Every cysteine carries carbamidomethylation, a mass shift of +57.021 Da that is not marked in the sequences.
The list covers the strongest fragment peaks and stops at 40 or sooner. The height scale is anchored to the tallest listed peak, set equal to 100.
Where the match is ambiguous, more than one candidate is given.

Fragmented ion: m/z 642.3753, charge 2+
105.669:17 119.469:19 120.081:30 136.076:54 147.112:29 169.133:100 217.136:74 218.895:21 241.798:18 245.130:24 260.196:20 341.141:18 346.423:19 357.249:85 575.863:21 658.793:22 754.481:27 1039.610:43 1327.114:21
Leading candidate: LMGDLGQIVPIK
Confidence: fairly confident
Other possibilities: none
PTMs: none
Monoisotopic mass: 1282.7319 Da
Precursor mass error: +3.2 ppm
Cleavages seen: 5 of 11
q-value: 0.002
Protein match: NAD-dependent epimerase/dehydratase domain-containing protein (LOC112291441, A9SHF0)
Observed mass: 1282.736 Da
Residues whose order the peaks leave open: L1-M2, G3-L5, G6-V9
Fragment annotation: 147.112 is y1, 217.136 is a2, 245.130 is b2, 260.196 is y2, 357.249 is y3, 754.481 is y7, 1039.610 is y10

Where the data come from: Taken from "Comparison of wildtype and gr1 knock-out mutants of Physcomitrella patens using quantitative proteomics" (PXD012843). The biological source of the sample is Physcomitrium patens. The study asks how loss of the plastid/mitochondrial glutathione reductase GR1 affects the moss proteome and redox balance. Wild-type background (redox sensor line) and gr1 knockout protonema were metabolically labelled with 15N and mixed, under low light or after 1 h of high light, with one label swap per light condition. Sample details: material: protonema; treatment: high light; time: 1 h; mixed genotypes: wild type background (plastid roGFP2 sensor line) and gr1 knockout. Peptides were produced with trypsin as the protease. Fragmentation by HCD; spectra measured on Q Exactive.